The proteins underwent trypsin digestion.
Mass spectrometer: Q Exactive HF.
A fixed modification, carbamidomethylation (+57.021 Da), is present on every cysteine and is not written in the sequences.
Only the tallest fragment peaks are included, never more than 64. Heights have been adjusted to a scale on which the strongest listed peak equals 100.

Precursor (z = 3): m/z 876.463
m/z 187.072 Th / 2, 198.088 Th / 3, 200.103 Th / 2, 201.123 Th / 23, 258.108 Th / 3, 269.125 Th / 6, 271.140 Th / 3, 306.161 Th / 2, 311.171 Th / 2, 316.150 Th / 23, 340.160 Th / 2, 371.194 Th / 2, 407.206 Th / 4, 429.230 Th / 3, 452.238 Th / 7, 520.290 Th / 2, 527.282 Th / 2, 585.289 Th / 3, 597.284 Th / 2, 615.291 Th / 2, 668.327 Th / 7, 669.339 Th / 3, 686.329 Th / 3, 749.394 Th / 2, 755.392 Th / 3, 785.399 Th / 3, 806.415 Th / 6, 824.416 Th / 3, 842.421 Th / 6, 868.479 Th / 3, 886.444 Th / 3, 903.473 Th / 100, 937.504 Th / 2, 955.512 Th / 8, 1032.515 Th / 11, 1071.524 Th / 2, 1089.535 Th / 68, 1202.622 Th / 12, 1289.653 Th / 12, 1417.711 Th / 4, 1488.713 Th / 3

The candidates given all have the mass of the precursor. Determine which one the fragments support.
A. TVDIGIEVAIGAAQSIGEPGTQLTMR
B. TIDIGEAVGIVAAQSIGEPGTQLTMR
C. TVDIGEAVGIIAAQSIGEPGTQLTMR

Selected: C, TVDIGEAVGIIAAQSIGEPGTQLTMR. Matched b and y fragment ions: 15 for A, 12 for B and 20 for C.

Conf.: 0.99
Marked peaks:
187.07 internal GE
200.10 internal AQ
201.12 b2
258.11 internal GEA
271.14 internal AAQ
306.16 y2
316.15 b3
371.19 internal IGEA
407.21 y3
429.23 b4
452.24 y8²⁺
520.29 y4
597.28 b6-H2O
615.29 b6
668.33 b7-H2O
686.33 b7
749.39 y6
785.40 b8
806.42 y7
824.42 b9-H2O
842.42 b9
886.44 y8-NH3
903.47 y8
937.50 b10-H2O
955.51 b10
1032.52 y9
1071.52 y10-H2O
1089.54 y10
1202.62 y11
1289.65 y12
1417.71 y13